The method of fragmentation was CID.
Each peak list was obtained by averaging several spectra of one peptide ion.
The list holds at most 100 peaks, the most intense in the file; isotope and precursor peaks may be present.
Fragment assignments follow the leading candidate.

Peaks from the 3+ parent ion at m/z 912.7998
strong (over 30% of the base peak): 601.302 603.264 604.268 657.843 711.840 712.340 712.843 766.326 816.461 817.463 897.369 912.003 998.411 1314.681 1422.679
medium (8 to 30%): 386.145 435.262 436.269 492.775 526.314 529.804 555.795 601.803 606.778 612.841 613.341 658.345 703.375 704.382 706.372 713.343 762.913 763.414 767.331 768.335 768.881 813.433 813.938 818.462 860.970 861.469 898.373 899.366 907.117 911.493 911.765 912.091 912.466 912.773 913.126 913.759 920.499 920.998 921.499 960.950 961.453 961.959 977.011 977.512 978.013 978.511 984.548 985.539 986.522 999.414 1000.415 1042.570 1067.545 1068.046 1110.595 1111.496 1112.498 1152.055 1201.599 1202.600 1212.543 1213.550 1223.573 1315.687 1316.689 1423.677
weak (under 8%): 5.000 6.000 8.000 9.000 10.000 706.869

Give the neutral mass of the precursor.
Neutral mass: 2735.378 Da; formula: (m/z − 1.00728) × 3.

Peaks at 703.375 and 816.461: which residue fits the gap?
A gap of 113.086 fits leucine or isoleucine (L/I), residue mass 113.084.

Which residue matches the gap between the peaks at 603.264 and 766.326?
A difference of 163.062 is observed; it matches tyrosine (Y), residue mass 163.063.

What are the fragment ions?
* 603.264 = y5
* 766.326 = y6
* 897.369 = y7
* 998.411 = y8
* 1111.496 = y9
* 1212.543 = y10
* 606.778 = y10²⁺
* 1422.679 = y12
* 711.840 = y12²⁺
* 960.950 = y17²⁺
* 435.262 = b4
* 703.375 = b7
* 816.461 = b8
* 984.548 = b10
* 492.775 = b10²⁺
* 1201.599 = b12
* 601.302 = b12²⁺
* 1314.681 = b13
* 657.843 = b13²⁺
* 706.372 = b14²⁺
* 762.913 = b15²⁺
* 813.433 = b16²⁺
* 920.499 = b18²⁺
* 1067.545 = b20²⁺
* 860.970 = b17-H2O²⁺
* 977.011 = b19-H2O²⁺
* 907.117 = precursor-NH3³⁺
* 386.145 = int. PAGC[Carbamidomethyl]
* 526.314 = int. PITLT
* 436.269 = b4 isotope
* 601.803 = b12²⁺ isotope
* 604.268 = y5 isotope
* 658.345 = b13²⁺ isotope
* 704.382 = b7 isotope
* 706.869 = b14²⁺ isotope
* 712.340 = y12²⁺ isotope
* 712.843 = y12²⁺ 2nd isotope
* 713.343 = y12²⁺ 3rd isotope
* 763.414 = b15²⁺ isotope
* 767.331 = y6 isotope
* 768.335 = y6 2nd isotope
* 813.938 = b16²⁺ isotope
* 817.463 = b8 isotope
* 818.462 = b8 2nd isotope
* 861.469 = b17-H2O²⁺ isotope
* 898.373 = y7 isotope
* 899.366 = y7 2nd isotope
* 920.998 = b18²⁺ isotope
* 921.499 = b18²⁺ 2nd isotope
* 961.453 = y17²⁺ isotope
* 961.959 = y17²⁺ 2nd isotope
* 977.512 = b19-H2O²⁺ isotope
* 978.013 = b19-H2O²⁺ 2nd isotope
* 978.511 = b19-H2O²⁺ 3rd isotope
* 985.539 = b10 isotope
* 999.414 = y8 isotope
* 1000.415 = y8 2nd isotope
* 1068.046 = b20²⁺ isotope
* 1112.498 = y9 isotope
* 1202.600 = b12 isotope
* 1213.550 = y10 isotope
* 1315.687 = b13 isotope
* 1316.689 = b13 2nd isotope
* 1423.677 = y12 isotope

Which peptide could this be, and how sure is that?
1. HVVVPGNLPAGC[Carbamidomethyl]IPITLTMYPSEDR (confidence 99%)

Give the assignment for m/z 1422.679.
The peak at m/z 1422.679 is the ion y12, which here means the last 12 residues (PITLTMYPSEDR), charge 1+.

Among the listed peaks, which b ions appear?
b4, b7, b8, b10, b12, b13, b14, b15, b16, b18 and b20.

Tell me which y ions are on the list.
y5, y6, y7, y8, y9, y10, y12 and y17.